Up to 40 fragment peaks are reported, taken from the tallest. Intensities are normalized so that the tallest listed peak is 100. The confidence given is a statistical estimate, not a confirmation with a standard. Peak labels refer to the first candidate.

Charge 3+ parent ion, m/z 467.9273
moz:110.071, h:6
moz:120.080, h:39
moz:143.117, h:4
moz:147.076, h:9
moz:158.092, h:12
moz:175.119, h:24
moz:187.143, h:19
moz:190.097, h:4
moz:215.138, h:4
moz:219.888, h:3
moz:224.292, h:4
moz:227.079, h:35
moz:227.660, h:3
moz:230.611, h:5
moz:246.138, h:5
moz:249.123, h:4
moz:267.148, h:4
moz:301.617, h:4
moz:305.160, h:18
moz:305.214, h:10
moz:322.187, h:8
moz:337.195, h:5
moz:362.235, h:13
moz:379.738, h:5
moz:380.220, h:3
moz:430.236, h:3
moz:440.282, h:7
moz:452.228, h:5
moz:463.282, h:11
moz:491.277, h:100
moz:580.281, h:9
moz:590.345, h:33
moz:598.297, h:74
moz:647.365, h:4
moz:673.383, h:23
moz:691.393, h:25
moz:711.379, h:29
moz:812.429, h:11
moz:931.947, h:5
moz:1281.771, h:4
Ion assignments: b2+ (491.277), y4+ (598.297), immonium F (120.080), b3+ (590.345), y5+ (711.379), b4+ (691.393), y1+ (175.119), b4-H2O+ (673.383), int. TI-CO (187.143), y2-NH3+ (305.160), b1+ (362.235), y1-NH3+ (158.092), a2+ (463.282), y6+ (812.429), intact tag (305.214), y4-H2O+ (580.281), y2+ (322.187), y3-NH3+ (452.228), int. TI (215.138)
Likeliest peptide: (+304.21)-GEVTIEFFR
Certainty: very strong
Modifications: a TMTpro tag on the N-terminus
Elemental formula: C59[13C]7H101N13[15N]2O18
Monoisotopic mass: 1400.7625 Da
Precursor mass error: -1.7 ppm
Explained intensity: 79%
Neutral mass: 1400.760 Da
Peptide ends: one end was not made by the enzyme

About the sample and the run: Enzyme used for proteolysis: trypsin. The instrument in this experiment was Orbitrap Exploris 480. Peaks come from MaxQuant's processed lists, in which most multiply charged fragments are given as 1+.